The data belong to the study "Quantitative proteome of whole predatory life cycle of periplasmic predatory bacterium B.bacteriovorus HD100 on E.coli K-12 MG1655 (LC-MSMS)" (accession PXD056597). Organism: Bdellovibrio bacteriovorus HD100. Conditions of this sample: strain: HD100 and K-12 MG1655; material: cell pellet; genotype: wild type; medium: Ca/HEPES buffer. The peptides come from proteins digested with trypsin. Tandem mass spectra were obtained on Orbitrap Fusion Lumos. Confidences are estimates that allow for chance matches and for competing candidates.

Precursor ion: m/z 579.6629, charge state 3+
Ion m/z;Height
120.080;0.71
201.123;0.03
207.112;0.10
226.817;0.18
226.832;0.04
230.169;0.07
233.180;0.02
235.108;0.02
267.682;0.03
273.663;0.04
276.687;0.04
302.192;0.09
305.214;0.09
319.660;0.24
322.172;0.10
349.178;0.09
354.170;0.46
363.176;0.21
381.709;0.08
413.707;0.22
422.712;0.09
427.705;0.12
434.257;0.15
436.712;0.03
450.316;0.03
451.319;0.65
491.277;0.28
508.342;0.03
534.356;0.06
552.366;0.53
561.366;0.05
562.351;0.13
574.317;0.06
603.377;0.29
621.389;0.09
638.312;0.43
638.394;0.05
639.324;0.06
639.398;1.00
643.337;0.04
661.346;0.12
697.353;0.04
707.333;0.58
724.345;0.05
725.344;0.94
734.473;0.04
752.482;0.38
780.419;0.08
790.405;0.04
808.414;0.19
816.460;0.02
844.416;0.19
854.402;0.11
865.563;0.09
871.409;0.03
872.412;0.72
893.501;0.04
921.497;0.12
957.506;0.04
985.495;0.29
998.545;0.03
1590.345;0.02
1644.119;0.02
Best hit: [+304.2071]-EGM[+15.9949]SFLLSTK[+304.2071]
Probability correct: 99%
Modified residues: a TMTpro tag on the N-terminus, oxidation on M3 and a TMTpro tag on K10
Molecular formula: C65[13C]14H131N13[15N]4O23S
Calculated mass: 1735.9676 Da
Mass error: -0.4 ppm
Matched intensity: 73%
Cleavages seen: 9 of 9
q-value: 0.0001
Observed mass: 1735.967 Da
Order not shown by the fragments: none
Marked peaks: 639.398 (y3) | 725.344 (b4) | 872.412 (b5) | 120.080 (imm. F) | 451.319 (y1) | 707.333 (b4-18) | 552.366 (y2) | 638.312 (b3) | 752.482 (y4) | 985.495 (b6) | 491.277 (b2) | 844.416 (a5) | 808.414 (b5-64) | 434.257 (b1) | 921.497 (b6-64) | 661.346 (b4-64) | 854.402 (b5-18) | 207.112 (SF-28 internal) | 305.214 (whole tag) | 865.563 (y5) | 621.389 (y3-18) | 534.356 (y2-18) | 574.317 (b3-64) | 697.353 (a4) | 734.473 (y4-18) | 957.506 (a6) | 276.687 (y2^2) | 267.682 (y2-18^2) | 201.123 (LS internal) | 235.108 (SF internal)